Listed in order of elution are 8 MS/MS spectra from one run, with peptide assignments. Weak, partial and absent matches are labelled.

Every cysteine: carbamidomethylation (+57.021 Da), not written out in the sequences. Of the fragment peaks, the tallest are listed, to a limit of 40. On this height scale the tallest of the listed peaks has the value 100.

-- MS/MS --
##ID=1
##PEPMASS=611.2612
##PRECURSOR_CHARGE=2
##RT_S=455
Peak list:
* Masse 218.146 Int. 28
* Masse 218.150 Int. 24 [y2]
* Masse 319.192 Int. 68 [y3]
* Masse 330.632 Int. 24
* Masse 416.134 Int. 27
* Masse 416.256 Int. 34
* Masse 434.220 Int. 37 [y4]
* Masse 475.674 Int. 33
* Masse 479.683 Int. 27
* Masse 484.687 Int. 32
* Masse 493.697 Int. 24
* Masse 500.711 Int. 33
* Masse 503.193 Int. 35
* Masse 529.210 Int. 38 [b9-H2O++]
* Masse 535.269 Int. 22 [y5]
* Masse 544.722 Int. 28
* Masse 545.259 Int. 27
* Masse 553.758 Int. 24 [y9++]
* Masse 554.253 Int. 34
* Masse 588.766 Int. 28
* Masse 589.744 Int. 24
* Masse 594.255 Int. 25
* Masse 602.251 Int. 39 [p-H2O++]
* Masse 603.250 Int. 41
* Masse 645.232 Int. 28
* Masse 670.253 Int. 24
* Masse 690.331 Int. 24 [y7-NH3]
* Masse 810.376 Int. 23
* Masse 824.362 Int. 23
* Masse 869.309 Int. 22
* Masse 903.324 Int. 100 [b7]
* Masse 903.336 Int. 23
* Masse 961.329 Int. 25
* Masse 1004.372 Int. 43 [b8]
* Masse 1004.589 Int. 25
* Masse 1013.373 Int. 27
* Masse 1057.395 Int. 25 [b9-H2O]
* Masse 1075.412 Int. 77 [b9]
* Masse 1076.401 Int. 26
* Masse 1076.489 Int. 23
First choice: DRY[Phospho]ATTDTAK, 99%
Monoisotopic mass: 1220.5074 Da; Mass error: +0.3 ppm; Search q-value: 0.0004; Source protein: CWF19-like protein 2 (CWF19L2, Q2TBE0)

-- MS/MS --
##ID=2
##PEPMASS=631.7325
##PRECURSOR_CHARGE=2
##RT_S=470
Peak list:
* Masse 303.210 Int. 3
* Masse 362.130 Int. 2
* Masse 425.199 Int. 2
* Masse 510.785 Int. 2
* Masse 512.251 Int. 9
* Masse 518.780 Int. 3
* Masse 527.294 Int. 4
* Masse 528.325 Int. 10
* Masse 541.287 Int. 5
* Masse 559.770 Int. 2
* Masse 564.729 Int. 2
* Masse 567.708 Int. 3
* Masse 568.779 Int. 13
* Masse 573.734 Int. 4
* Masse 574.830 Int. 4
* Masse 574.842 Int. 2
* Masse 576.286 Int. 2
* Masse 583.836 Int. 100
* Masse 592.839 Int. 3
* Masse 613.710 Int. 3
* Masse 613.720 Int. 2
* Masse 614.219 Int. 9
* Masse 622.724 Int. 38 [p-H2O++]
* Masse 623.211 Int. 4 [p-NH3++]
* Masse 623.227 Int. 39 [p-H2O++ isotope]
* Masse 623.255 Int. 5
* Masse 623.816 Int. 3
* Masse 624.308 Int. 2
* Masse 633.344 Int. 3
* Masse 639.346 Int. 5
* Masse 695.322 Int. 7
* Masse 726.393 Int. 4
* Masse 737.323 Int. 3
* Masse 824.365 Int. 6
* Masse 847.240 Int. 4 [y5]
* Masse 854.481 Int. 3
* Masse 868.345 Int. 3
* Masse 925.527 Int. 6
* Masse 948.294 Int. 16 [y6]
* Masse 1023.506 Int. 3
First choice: EGKTDY[Phospho]Y[Phospho]AR, 90%
Monoisotopic mass: 1261.4417 Da; Mass error: +6.9 ppm; Source protein: Large ribosomal subunit protein uL18 (RPL5, P46777)

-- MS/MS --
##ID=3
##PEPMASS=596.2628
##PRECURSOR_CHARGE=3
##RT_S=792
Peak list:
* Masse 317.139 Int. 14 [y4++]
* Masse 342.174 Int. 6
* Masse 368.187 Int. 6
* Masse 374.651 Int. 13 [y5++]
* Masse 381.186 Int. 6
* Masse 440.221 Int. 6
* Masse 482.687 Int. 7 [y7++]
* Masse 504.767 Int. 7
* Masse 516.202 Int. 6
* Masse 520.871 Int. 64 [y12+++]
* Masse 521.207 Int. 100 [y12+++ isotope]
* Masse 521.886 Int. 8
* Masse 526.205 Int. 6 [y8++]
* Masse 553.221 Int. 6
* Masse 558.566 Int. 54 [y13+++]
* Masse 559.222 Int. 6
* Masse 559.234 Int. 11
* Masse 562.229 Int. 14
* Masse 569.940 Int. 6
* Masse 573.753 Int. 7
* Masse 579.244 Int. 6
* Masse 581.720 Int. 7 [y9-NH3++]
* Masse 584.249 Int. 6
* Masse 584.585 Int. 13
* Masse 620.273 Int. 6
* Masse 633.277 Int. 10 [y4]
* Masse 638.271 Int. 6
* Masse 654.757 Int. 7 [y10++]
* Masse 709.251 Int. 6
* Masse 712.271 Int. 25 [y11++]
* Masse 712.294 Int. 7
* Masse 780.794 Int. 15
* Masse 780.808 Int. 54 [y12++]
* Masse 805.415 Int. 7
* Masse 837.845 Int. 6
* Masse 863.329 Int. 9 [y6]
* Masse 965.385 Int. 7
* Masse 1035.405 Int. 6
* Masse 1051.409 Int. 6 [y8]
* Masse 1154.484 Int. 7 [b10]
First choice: LLHDEQSTDDSRY[Phospho]K, 99%
Monoisotopic mass: 1785.7571 Da; Mass error: +5.3 ppm; Source protein: Girdin (CCDC88A, Q3V6T2)

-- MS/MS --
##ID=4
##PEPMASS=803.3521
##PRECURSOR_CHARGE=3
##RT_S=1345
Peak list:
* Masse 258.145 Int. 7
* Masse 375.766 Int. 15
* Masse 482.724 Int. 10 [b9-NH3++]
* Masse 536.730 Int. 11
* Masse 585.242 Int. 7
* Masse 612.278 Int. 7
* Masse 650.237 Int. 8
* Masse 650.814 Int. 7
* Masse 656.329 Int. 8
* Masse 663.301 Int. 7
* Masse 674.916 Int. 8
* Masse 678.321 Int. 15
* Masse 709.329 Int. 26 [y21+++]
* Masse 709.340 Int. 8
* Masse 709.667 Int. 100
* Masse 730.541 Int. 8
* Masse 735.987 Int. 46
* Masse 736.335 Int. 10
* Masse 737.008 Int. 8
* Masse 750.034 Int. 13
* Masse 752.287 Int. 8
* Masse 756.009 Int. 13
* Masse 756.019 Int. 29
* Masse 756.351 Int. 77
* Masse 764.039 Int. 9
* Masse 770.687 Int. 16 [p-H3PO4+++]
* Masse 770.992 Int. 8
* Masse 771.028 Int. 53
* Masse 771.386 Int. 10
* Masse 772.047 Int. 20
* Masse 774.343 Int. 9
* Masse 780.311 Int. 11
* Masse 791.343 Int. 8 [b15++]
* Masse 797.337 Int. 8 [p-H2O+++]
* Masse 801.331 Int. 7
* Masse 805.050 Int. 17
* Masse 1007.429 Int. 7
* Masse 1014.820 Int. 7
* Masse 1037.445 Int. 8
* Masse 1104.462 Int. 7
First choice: TT[Phospho]PPPGRPPAPSSEEEDGEAVAH, 25%; alternatively TTPPPGRPPAPS[Phospho]SEEEDGEAVAH, 15%; alternatively TTPPPGRPPAPSS[Phospho]EEEDGEAVAH, 15%; alternatively T[Phospho]TPPPGRPPAPSSEEEDGEAVAH, 10%
The site of the modification is ambiguous.

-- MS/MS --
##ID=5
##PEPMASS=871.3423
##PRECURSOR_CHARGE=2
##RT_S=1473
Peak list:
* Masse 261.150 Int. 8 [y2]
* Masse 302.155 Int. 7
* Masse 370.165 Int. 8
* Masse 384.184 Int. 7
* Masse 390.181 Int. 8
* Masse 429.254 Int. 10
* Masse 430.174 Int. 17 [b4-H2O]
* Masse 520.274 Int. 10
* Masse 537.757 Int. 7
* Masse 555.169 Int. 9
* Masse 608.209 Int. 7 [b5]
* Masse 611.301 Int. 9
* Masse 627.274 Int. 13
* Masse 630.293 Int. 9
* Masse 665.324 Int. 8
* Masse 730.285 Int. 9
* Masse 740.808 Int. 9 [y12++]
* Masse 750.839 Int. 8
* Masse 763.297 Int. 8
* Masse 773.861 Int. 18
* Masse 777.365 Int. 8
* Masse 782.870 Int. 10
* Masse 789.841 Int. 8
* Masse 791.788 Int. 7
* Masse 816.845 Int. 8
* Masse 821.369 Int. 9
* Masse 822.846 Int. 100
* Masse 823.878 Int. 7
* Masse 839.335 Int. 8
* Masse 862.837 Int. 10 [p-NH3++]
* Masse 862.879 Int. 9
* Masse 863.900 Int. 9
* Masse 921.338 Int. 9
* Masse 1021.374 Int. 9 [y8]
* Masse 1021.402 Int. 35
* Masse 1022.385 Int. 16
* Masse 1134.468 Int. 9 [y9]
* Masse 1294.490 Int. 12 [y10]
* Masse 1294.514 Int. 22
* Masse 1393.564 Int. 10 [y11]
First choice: TCSVCITEY[Phospho]TEGNK, 75%; alternatively TCSVCITEYT[Phospho]EGNK, 5%; alternatively TCSVCIT[Phospho]EYTEGNK, 5%
The site of the modification is ambiguous.
Source protein: E3 ubiquitin-protein ligase RLIM (RLIM, Q9NVW2)

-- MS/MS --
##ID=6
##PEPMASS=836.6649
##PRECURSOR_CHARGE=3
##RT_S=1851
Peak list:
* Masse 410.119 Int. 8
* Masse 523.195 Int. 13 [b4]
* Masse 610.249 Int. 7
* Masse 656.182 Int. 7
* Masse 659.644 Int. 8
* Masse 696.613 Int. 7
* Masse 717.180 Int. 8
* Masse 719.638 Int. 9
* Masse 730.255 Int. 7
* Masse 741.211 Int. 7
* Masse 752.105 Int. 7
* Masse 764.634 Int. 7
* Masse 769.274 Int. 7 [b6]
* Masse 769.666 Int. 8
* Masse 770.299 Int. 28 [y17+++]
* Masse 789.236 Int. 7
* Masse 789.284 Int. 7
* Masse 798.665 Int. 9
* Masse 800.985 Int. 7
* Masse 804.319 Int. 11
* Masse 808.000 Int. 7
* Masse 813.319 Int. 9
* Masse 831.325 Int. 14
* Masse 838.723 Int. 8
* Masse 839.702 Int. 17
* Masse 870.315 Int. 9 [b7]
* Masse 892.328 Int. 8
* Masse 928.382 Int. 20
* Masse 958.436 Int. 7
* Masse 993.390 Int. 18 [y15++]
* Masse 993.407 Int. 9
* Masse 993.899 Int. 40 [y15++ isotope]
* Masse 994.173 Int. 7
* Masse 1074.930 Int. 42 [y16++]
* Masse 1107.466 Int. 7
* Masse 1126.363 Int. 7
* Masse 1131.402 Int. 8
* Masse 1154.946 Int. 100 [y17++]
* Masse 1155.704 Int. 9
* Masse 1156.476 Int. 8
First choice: AQCYMDTEQY[Phospho]EEAVRDYEK, 65%; alternatively AQCYMDTEQYEEAVRDY[Phospho]EK, 20%
The site of the modification is ambiguous.
Source protein: DnaJ homolog subfamily C member 7 (DNAJC7, Q99615)

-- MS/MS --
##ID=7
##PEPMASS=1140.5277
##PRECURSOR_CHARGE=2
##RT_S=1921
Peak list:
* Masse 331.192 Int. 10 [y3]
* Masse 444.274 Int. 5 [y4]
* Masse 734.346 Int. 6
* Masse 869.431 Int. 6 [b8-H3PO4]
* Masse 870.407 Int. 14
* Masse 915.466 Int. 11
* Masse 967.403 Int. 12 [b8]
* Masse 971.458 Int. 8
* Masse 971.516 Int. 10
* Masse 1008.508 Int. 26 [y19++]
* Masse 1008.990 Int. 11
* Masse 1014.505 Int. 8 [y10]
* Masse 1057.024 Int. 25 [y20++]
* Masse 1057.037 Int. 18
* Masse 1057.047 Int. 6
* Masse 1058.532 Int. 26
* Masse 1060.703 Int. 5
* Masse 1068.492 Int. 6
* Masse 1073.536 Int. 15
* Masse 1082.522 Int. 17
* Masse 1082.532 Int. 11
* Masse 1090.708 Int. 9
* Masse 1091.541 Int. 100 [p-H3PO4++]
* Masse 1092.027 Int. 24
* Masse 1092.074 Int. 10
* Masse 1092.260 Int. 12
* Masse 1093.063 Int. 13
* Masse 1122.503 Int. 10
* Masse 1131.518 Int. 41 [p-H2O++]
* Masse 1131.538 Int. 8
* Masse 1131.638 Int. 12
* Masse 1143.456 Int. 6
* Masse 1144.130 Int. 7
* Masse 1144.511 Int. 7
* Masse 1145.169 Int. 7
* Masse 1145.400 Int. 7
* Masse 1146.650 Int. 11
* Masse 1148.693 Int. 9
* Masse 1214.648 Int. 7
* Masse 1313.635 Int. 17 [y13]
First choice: S[Phospho]PSTTYLHTPTPSEDAAIPSK, 90%
Monoisotopic mass: 2279.0359 Da; Mass error: +2.2 ppm; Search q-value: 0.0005; Source protein: Chromatin assembly factor 1 subunit A (CHAF1A, Q13111)

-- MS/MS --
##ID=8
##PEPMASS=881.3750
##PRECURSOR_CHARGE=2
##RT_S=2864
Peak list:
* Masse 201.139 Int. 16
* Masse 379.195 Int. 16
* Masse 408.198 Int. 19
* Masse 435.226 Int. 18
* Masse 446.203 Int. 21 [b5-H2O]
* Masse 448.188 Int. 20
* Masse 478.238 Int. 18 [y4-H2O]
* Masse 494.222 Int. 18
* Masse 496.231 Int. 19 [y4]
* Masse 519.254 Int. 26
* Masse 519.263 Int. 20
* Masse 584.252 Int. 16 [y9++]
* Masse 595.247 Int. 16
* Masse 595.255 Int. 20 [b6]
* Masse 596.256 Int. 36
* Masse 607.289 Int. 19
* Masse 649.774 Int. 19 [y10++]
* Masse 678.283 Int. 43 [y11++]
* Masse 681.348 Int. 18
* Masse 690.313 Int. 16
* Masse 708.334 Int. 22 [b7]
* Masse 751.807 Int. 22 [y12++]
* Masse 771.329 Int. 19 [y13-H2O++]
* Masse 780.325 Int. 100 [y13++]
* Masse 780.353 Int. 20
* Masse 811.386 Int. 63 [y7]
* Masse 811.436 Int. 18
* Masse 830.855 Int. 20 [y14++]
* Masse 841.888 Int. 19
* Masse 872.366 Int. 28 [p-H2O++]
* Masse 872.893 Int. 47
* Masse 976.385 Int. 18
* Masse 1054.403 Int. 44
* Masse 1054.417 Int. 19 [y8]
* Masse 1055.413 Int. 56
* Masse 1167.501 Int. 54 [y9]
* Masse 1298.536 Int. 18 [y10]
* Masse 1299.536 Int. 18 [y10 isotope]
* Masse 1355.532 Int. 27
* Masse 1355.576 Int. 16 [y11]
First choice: TTGFGMIY[Phospho]DSLDYAK, 99%
Monoisotopic mass: 1760.7369 Da; Mass error: -0.8 ppm; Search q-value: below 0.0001; Source protein: Small ribosomal subunit protein eS24 (RPS24, P62847)

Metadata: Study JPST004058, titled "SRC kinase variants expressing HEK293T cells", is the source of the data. Sample: Homo sapiens. The sample: strain: HEK293T; material: cell lysate; extract: TiO2 phosphopeptide enrichment. The protein sample was treated with trypsin for digestion.